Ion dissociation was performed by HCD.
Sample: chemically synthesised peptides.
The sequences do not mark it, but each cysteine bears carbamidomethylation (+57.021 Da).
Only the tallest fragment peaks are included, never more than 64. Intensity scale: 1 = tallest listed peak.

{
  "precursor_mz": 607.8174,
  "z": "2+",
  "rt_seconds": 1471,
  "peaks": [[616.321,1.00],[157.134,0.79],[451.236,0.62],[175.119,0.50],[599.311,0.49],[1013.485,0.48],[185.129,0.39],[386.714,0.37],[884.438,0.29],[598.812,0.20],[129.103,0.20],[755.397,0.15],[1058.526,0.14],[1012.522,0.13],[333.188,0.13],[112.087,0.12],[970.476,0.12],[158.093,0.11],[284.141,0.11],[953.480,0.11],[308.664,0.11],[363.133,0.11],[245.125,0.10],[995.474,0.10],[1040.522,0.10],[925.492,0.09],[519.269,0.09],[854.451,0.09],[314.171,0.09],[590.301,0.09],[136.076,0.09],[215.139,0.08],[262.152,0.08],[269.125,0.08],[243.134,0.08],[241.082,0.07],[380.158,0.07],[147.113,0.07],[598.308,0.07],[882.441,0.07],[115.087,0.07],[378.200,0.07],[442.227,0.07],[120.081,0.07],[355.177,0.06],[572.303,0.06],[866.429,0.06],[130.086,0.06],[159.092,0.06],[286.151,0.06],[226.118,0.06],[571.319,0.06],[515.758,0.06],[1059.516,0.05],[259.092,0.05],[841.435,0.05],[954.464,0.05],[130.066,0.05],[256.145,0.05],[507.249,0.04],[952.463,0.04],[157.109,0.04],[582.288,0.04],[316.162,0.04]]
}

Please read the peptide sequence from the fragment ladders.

The neutral mass of the precursor (m/z 607.8174, 2+) is 1213.620 Da.

The y-ion series, read from the C-terminus, with a start of 19.018 (water plus a proton):
y1 175.119: +156.101 = R
y2 262.152: +87.033 = S
y3 333.188: +71.036 = A
y4 519.269: +186.081 = W
y5 616.321: +97.052 = P
MH+ minus the last y ion: 598.31 = residues left unassigned

Series: b; read from: N-terminus; start: a proton (1.007):
b2 185.129: +184.122 = a gap that may be A + L/I (this step gives no order)
b3 314.171: +129.042 = E
b5 599.311: +285.140 = a gap that may be E + R, or V + W (this step gives no order)
b7 882.441: +283.130 = a gap that may be P + W (this step gives no order)
b8 953.480: +71.039 = A
b9 1040.522: +87.042 = S
From the final b ion to the full peptide (MH+, water subtracted): 156.09 = R

What the steps support is <gap 184.122>E<gap 285.140>PWASR; they leave the rest open.

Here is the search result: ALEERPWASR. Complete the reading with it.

The gap of 184.122 is AL, calculated 184.121.
The gap of 285.140 is ER, calculated 285.144.
Whole peptide: calculated 1213.620 Da, measured 1213.620.

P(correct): 99%
Matched peaks:
immonium R-NH3	112.087
y1-H2O+	157.109
a2+	157.134
y1-NH3+	158.093
immonium W	159.092
y1+	175.119
b2+	185.129
internal LE-CO	215.139
internal EE-H2O	241.082
internal LE	243.134
y2-NH3+	245.125
internal PW-CO	256.145
internal EE	259.092
y2+	262.152
internal PW	284.141
internal ER	286.151
y5++	308.664
b3+	314.171
y3-NH3+	316.162
y3+	333.188
internal PWA	355.177
y6-NH3++	378.200
y6++	386.714
y7-H2O++	442.227
y7++	451.236
y8-NH3++	507.249
y8++	515.758
y4+	519.269
a5+	571.319
y9++	572.303
b5-NH3+	582.288
y5-H2O+	598.308
precursor-H2O++	598.812
b5+	599.311
y5+	616.321
y6-NH3+	755.397
a7+	854.451
b7+	882.441
y7-NH3+	884.438
a8+	925.492
b8+	953.480
a9+	1012.522
y8-NH3+	1013.485
b9+	1040.522